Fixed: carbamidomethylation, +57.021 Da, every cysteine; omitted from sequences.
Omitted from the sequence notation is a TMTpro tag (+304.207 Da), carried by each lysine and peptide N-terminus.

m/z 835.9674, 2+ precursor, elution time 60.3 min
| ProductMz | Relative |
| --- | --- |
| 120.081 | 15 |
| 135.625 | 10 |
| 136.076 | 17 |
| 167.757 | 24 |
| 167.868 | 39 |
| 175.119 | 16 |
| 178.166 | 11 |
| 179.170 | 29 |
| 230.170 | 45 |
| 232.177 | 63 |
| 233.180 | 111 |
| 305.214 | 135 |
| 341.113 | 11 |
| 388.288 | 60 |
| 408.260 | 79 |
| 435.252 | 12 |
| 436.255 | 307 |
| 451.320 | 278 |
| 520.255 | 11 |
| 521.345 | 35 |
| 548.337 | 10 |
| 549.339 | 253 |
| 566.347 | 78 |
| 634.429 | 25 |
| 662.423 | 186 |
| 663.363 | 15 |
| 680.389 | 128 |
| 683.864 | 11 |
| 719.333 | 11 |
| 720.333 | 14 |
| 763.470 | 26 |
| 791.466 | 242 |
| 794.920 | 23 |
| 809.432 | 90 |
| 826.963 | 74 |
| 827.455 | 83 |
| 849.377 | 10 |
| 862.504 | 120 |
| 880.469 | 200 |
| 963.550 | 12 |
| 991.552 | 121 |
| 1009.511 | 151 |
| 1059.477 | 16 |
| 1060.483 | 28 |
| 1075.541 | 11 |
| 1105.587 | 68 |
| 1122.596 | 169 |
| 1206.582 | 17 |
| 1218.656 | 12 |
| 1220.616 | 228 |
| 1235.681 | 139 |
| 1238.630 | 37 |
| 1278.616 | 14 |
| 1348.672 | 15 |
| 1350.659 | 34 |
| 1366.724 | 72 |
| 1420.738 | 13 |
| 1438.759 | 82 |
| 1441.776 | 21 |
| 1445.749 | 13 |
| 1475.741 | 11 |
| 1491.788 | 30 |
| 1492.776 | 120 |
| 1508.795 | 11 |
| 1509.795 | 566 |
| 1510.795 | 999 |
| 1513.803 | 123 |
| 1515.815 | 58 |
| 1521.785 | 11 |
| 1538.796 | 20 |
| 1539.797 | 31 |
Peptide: MLLEAENDK [0.99]
Chemical formula: C60[13C]14H125N13[15N]4O23S; Monoisotopic mass: 1669.9206 Da; Mass error: -0.2 ppm; Intensity explained: 53%; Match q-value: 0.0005; Protein: Protein furry homolog (Fry, E9Q8I9); Species: Mus musculus; Precursor neutral mass: 1669.920 Da; Residues the ladder does not order: none
Fragment annotation: 451.320 -> y1; 566.347 -> y2; 680.389 -> y3; 809.432 -> y4; 880.469 -> y5; 1009.511 -> y6; 1122.596 -> y7; 1235.681 -> y8; 436.255 -> b1; 549.339 -> b2; 662.423 -> b3; 791.466 -> b4; 862.504 -> b5; 991.552 -> b6; 1105.587 -> b7; 1220.616 -> b8; 548.337 -> y2-H2O; 663.363 -> y3-NH3; 1218.656 -> y8-NH3; 408.260 -> a1; 521.345 -> a2; 634.429 -> a3; 763.470 -> a4; 963.550 -> a6; 826.963 -> parent-H2O 2+; 827.455 -> parent-NH3 2+; 305.214 -> whole tag

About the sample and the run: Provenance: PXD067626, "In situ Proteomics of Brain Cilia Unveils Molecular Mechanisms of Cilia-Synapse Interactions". The material is from Mus musculus. The digesting enzyme was trypsin. The data were collected using HCD fragmentation.